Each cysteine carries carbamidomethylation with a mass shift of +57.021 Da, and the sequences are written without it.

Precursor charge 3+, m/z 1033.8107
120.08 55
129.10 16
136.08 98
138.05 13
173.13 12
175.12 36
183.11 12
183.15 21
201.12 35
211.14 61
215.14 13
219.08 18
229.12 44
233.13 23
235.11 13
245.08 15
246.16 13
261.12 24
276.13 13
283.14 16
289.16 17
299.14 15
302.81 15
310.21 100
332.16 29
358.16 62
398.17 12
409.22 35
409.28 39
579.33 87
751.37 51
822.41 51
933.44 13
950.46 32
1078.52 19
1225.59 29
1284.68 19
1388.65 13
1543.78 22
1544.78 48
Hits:
  IDEITTDVDNTPYAYYFQQAGN[+0.9840]GIYAR	90%
PTMs: deamidation on N22
Formula: C139H199N33O48
Theoretical neutral mass: 3098.4145 Da
Share of listed intensity explained: 65%
Cleavages seen: 12 of 26
Protein match: Aspartate carbamoyltransferase catalytic subunit (pyrB, B4F2M2)
Protein positions: 271-297
Observed mass: 3098.410 Da
Order taken from the database: I1-D2, I4-Y15, G21-N22, G23-I24
Annotation:
120.08 55 immonium F
129.10 16 ?
136.08 98 immonium Y
138.05 13 ?
173.13 12 ?
175.12 36 y1
183.11 12 ?
183.15 21 ?
201.12 35 a2
211.14 61 ?
215.14 13 int IT
219.08 18 ?
229.12 44 b2
233.13 23 int PY-CO
235.11 13 int YA
245.08 15 int DE
246.16 13 y2
261.12 24 int PY
276.13 13 int FQ
283.14 16 ?
289.16 17 ?
299.14 15 ?
302.81 15 ?
310.21 100 ?
332.16 29 int PYA
358.16 62 b3
398.17 12 int YAY
409.22 35 y3
409.28 39 ?
579.33 87 y5
751.37 51 y7
822.41 51 y8
933.44 13 y9-NH3
950.46 32 y9
1078.52 19 y10
1225.59 29 y11
1284.68 19 ?
1388.65 13 y12
1543.78 22 ?
1544.78 48 ?

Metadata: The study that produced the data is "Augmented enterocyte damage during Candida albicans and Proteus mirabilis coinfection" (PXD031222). Organisms in this study: Candida albicans and Proteus mirabilis HI4320. The sample: strain: HI4320; medium: KBM cell culture medium; treatment: none (unconditioned medium); time: 5 h. The digestion used trypsin. What were the spectra measured on? Q Exactive HF.